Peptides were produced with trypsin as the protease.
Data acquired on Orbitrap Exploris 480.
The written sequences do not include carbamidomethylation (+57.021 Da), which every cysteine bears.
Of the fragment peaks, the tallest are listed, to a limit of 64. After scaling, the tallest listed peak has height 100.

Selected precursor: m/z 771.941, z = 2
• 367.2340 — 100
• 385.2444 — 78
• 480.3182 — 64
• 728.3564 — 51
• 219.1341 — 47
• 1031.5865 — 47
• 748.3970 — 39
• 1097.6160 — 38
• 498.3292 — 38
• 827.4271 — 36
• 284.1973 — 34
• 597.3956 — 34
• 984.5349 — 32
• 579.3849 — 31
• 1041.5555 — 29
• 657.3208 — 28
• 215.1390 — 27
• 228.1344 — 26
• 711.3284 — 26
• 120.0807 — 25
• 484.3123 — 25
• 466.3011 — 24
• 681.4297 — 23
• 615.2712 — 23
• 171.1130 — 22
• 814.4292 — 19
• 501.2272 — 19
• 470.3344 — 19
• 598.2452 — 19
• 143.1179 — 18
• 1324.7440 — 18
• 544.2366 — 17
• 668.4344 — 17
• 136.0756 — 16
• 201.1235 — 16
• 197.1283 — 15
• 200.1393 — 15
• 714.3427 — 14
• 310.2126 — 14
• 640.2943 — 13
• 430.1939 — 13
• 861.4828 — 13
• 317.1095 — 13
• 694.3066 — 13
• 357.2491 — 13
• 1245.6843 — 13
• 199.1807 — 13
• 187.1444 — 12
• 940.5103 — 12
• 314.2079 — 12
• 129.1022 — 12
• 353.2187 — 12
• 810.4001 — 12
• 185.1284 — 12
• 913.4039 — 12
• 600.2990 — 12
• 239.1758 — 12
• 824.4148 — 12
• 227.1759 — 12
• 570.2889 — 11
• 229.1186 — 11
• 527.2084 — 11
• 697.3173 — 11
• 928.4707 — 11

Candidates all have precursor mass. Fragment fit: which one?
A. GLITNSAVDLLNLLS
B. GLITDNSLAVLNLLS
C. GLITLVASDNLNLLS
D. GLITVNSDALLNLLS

The peptide is GLITLVASDNLNLLS (C). b and y ions matched: 7 for A, 8 for B, 10 for C and 8 for D.

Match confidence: secure
Annotation:
  143.1179 a2
  171.1130 b2
  187.1444 IT-CO internal
  197.1283 IT-H2O internal
  199.1807 LI-CO internal
  200.1393 NL-CO internal
  201.1235 y2-H2O
  215.1390 IT internal
  219.1341 y2
  227.1759 LI internal
  228.1344 NL internal
  284.1973 b3
  314.2079 y3-H2O
  317.1095 SDN internal
  357.2491 a4
  367.2340 b4-H2O
  385.2444 b4
  430.1939 SDNL internal
  470.3344 a5
  480.3182 b5-H2O
  498.3292 b5
  579.3849 b6-H2O
  597.3956 b6
  668.4344 b7
  928.4707 y9-H2O
  984.5349 b10
  1097.6160 b11
  1324.7440 b13